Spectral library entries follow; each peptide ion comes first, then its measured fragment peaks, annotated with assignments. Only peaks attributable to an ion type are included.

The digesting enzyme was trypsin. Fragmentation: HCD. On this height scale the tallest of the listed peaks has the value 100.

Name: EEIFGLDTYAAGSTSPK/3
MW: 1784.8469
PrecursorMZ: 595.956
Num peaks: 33
120.080 18 immonium F
129.101 6 y1-H2O
136.075 79 immonium Y
147.111 8 y1
226.155 5 y2-H2O
231.096 9 a2
237.123 8 TY-CO internal
241.081 9 b2-H2O
244.165 34 y2
259.093 18 b2
265.117 6 TY internal
324.167 5 y7^2+
331.196 12 y3
354.165 21 b3-H2O
372.176 9 b3
432.240 6 y4
433.209 15 FGLD internal
501.232 8 b4-H2O
519.267 15 y5
540.260 6 y11-H2O^2+
558.261 16 b5-H2O
576.297 93 y6
629.321 5 y7-H2O
647.338 100 y7
671.339 7 b6-H2O
689.351 15 b6
718.375 92 y8
804.374 10 b7
881.442 26 y9
887.416 21 b8-H2O
905.424 16 b8
982.487 9 y10
1097.515 10 y11
How sure: 0.99

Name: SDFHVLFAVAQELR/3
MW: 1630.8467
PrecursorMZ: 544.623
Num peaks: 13
120.081 22 immonium F
175.119 23 y1
203.067 15 b2
288.206 15 y2
399.228 13 y3-H2O
417.247 56 y3
487.204 17 b4
586.270 26 b5
616.348 100 y5
699.359 29 b6
715.420 26 y6
846.413 22 b7
917.464 51 b8
How sure: 0.99

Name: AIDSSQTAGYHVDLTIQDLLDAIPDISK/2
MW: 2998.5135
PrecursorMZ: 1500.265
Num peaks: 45
213.086 8 PD internal
234.144 6 y2
300.154 3 b3
326.170 8 IPD internal
347.228 10 y3
357.175 2 IQD internal
413.202 5 PDIS internal
462.254 2 y4
541.297 6 y5-H2O
559.308 100 y5
602.285 1 b6
672.392 8 y6
685.310 2 b7-H2O
703.326 2 b7
743.429 11 y7
756.361 2 b8-H2O
774.355 2 b8
831.387 2 b9
858.454 6 y8
958.453 5 b18^2+
971.532 4 y9
994.444 2 b10
1014.996 2 b19^2+
1015.503 3 b19^2+ iso1
1084.620 5 y10
1103.513 2 a11
1129.048 2 b21^2+
1131.507 9 b11
1199.637 4 y11
1202.580 2 a12
1212.590 2 b23-NH3^2+
1230.570 7 b12
1263.662 2 y23^2+
1310.689 2 y12-NH3
1327.690 3 y12
1345.600 6 b13
1350.689 2 y25^2+
1440.777 2 y13
1458.687 5 b14
1491.257 3 prec-H2O^2+
1559.730 3 b15
1672.820 4 b16
1769.944 4 y16
1800.876 1 b17
1915.888 3 b18
How sure: 0.99